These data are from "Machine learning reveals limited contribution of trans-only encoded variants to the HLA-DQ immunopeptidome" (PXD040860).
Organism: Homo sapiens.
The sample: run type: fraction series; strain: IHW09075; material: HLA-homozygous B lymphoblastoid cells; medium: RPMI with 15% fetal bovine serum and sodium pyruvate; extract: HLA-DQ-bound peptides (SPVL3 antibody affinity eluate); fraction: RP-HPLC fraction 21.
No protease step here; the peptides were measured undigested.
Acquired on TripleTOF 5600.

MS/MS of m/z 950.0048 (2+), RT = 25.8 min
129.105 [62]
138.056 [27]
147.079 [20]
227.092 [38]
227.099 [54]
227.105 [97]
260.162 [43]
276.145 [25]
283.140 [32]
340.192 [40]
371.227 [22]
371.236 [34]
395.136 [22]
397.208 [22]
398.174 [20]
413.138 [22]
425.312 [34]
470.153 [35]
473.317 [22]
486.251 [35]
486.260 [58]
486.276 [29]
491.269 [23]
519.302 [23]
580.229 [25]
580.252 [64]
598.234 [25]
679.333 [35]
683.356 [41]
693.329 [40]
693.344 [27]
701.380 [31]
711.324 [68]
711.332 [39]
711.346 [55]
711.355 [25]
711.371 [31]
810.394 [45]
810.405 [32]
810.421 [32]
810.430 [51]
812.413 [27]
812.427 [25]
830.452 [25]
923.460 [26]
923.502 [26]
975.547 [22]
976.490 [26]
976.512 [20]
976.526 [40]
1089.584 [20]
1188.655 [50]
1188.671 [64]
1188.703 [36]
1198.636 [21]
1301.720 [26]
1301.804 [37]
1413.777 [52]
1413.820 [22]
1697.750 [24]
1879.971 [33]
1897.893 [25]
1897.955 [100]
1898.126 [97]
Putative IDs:
1. [Gln->pyro-Glu]-QADDGKIVIFQSKPEIQ | confident, 99%
PTMs: cyclisation to pyroglutamate on the N-terminus | Elemental formula: C85H135N21O28 | Calculated monoisotopic mass: 1897.9785 Da | Precursor mass error: +8.7 ppm | Bonds covered: 10 of 16 | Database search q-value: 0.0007 | Observed mass: 1897.995 Da | Order taken from the database: Q1-D4, F10-Q11, S12-K13, P14-E15
Ion assignments:
129.105 [62] n/a
138.056 [27] n/a
147.079 [20] y1
227.092 [38] n/a
227.099 [54] n/a
227.105 [97] n/a
260.162 [43] y2
276.145 [25] n/a
283.140 [32] n/a
340.192 [40] PEI internal
371.227 [22] n/a
371.236 [34] n/a
395.136 [22] n/a
397.208 [22] n/a
398.174 [20] n/a
413.138 [22] b4
425.312 [34] n/a
470.153 [35] b5
473.317 [22] IVIF internal
486.251 [35] n/a
486.260 [58] y4
486.276 [29] n/a
491.269 [23] FQSK internal
519.302 [23] n/a
580.229 [25] b6-H2O
580.252 [64] n/a
598.234 [25] b6
679.333 [35] n/a
683.356 [41] y6-H2O
693.329 [40] b7-H2O
693.344 [27] n/a
701.380 [31] y6
711.324 [68] n/a
711.332 [39] b7
711.346 [55] n/a
711.355 [25] n/a
711.371 [31] n/a
810.394 [45] b8
810.405 [32] n/a
810.421 [32] n/a
810.430 [51] n/a
812.413 [27] y7-NH3
812.427 [25] n/a
830.452 [25] n/a
923.460 [26] n/a
923.502 [26] b9
975.547 [22] n/a
976.490 [26] n/a
976.512 [20] y8
976.526 [40] n/a
1089.584 [20] y9
1188.655 [50] y10
1188.671 [64] n/a
1188.703 [36] n/a
1198.636 [21] b11
1301.720 [26] y11
1301.804 [37] n/a
1413.777 [52] b13
1413.820 [22] n/a
1697.750 [24] n/a
1879.971 [33] n/a
1897.893 [25] n/a
1897.955 [100] n/a
1898.126 [97] n/a